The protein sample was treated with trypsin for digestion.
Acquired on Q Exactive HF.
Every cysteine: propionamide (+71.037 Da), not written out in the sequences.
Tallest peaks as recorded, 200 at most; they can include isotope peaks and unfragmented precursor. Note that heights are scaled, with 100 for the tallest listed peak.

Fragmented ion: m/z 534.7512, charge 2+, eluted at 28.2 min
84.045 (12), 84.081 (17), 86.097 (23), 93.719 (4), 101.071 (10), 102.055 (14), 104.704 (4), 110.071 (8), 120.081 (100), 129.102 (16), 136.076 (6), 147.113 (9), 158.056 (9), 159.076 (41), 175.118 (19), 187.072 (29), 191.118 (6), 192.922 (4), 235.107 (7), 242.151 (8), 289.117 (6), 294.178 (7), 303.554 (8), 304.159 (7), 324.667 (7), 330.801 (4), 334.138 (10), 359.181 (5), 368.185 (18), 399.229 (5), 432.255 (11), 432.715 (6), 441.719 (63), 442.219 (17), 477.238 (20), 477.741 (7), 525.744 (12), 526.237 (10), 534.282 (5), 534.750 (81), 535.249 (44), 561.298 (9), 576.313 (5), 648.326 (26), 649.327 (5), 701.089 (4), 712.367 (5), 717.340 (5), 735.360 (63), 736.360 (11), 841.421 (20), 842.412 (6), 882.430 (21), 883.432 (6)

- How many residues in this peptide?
  9 residues long.

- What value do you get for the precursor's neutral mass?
  With 1.00728 as the proton mass, (m/z − 1.00728) × 2 = 1067.488 Da.

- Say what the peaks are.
  y(1) +R at 175.118 | y(2) +E at 304.159 | y(3) +K at 432.255 | y(4) +E at 561.298 | y(5) +S at 648.326 | y(5)++ at 324.667 | y(6) +S at 735.360 | y(6)++ at 368.185 | y(7) +F at 882.430 | y(7)++ at 441.719 | y(8)++ +A at 477.238 | b(2) +DA at 187.072 | b(3) +F at 334.138 | y(6)-H2O at 717.340 | y(6)-H2O++ at 359.181 | y(7)-H2O++ at 432.715 | a(2) at 159.076 | parent-H2O++ at 525.744 | parent-NH3++ at 526.237 | parent++ at 534.750 | FS internal at 235.107 | imm E-H2O at 84.045 | imm K-NH3 at 84.081 | imm E at 102.055 | imm F at 120.081 | y(7)++ isotope at 442.219 | y(8)++ isotope at 477.741 | parent++ isotope at 535.249 | y(5) isotope at 649.327 | y(6) isotope at 736.360 | y(7) isotope at 883.432

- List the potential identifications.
  - DAFSSEKER: 99%

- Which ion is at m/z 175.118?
  The ion y(1) gives the peak at m/z 175.118; it corresponds to the last residue (R), charge 1+.